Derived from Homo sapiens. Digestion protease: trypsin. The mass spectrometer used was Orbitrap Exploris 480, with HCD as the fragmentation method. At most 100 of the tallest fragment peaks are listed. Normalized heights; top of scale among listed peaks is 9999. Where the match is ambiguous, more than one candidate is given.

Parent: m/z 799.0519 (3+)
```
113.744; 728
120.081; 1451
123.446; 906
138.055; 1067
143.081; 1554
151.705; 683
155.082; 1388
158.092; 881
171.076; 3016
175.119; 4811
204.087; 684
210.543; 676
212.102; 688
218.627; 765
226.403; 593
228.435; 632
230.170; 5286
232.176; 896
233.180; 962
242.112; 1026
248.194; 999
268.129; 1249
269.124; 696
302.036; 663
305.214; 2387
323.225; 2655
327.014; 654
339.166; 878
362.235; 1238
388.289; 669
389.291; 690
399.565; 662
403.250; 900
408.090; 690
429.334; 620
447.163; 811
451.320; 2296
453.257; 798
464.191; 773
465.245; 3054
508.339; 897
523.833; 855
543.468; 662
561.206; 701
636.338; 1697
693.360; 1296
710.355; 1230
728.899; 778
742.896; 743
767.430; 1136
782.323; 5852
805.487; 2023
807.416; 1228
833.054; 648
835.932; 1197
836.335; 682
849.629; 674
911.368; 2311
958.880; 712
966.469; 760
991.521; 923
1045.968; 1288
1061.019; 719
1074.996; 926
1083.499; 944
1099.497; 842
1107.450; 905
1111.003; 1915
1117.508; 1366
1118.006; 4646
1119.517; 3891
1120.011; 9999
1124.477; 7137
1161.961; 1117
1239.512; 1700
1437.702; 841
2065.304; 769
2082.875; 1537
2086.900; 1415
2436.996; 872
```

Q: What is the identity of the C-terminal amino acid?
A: Arginine (R).

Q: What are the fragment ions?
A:
175.12 → y1
464.19 → y3
782.32 → y6
911.37 → y7
1124.48 → y9
1239.51 → y10
465.25 → b1
636.34 → b5 2+
693.36 → b6 2+
742.90 → b7 2+
807.42 → b8 2+
835.93 → b9 2+
158.09 → y1-NH3
447.16 → y3-NH3
561.21 → y4-NH3
1107.45 → y9-NH3
120.08 → imm F
305.21 → tag ion

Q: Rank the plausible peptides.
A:
* (+304.21)-C(+57.02)VC(+57.02)K(+304.21)DNVEGFNC(+57.02)ER - firm, 99%

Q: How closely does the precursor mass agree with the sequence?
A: The m/z should be 799.0531 in theory, so the error is -1.5 ppm.

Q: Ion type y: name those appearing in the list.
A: y1, y3, y6, y7, y9 and y10.

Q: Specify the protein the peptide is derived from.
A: Laminin subunit gamma-1 (LAMC1, P11047), residues 463 to 476.